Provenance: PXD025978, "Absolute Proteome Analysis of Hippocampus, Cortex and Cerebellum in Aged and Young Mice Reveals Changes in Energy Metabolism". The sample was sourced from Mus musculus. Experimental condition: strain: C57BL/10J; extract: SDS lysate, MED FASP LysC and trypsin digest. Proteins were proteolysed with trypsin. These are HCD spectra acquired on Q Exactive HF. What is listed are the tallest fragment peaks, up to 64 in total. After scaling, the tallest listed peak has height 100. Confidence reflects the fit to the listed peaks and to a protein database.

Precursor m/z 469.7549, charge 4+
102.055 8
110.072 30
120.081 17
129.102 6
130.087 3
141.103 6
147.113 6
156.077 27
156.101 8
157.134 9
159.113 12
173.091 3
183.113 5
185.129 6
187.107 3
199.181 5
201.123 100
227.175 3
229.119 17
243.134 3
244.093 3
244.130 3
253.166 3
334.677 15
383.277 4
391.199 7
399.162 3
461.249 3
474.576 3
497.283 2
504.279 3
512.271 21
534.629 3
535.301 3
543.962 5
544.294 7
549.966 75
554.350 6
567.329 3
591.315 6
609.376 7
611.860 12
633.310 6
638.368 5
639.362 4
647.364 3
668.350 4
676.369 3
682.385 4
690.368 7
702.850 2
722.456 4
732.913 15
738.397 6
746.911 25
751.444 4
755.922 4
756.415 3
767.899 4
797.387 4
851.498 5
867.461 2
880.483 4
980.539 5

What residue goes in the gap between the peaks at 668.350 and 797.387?
Measured gap 129.037 versus residue mass 129.043: a match to glutamate (E).

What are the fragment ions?
102.055 imm. E
110.072 imm. H
156.077 y1
199.181 internal IL-CO
201.123 a2
227.175 internal IL
229.119 b2
243.134 internal EL
244.093 internal NE
334.677 y5++
383.277 internal LLR
399.162 y3
474.576 y11+++
512.271 y12+++
549.966 y13+++
633.310 y10++
668.350 y5
702.850 y11-NH3++
767.899 y12++
797.387 y6

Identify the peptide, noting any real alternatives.
DILLRPELEELRNEH (99%)